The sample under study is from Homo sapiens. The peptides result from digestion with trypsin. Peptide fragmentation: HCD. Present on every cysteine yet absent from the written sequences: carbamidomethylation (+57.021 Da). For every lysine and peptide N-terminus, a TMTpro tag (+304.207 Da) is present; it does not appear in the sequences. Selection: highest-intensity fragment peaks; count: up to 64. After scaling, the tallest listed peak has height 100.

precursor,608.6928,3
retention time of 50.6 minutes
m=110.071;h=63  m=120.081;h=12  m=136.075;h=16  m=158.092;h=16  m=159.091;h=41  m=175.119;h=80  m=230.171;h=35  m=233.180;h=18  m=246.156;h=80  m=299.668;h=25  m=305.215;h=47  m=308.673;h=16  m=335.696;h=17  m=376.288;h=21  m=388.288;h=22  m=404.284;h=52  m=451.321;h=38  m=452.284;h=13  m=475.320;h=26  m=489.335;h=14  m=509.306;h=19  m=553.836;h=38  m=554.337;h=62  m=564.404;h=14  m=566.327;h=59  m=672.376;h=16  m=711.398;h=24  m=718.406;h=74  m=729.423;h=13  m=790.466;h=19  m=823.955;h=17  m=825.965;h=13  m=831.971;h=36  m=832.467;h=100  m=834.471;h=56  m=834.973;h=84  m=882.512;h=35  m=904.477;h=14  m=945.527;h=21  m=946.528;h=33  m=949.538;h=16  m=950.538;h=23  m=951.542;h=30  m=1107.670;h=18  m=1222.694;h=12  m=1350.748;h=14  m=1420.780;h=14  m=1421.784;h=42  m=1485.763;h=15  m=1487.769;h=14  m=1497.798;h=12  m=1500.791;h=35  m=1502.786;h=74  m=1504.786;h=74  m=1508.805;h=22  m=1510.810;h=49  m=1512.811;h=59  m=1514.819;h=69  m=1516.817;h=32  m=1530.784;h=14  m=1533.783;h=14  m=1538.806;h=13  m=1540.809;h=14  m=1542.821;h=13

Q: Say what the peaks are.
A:
175.12	y1 +R
246.16	y2 +A
553.84	y6^2+
1420.78	y9 +AQD
404.28	b1 +V
475.32	b2 +A
718.41	b4 +QD
904.48	b5 +W
158.09	y1-17
790.47	y4-17
452.28	y5-17^2+
376.29	a1
159.09	Imm-W
305.22	intact tag

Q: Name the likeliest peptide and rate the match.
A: VAQDWLKEAR 99%

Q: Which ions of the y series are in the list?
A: y1, y2, y6 and y9.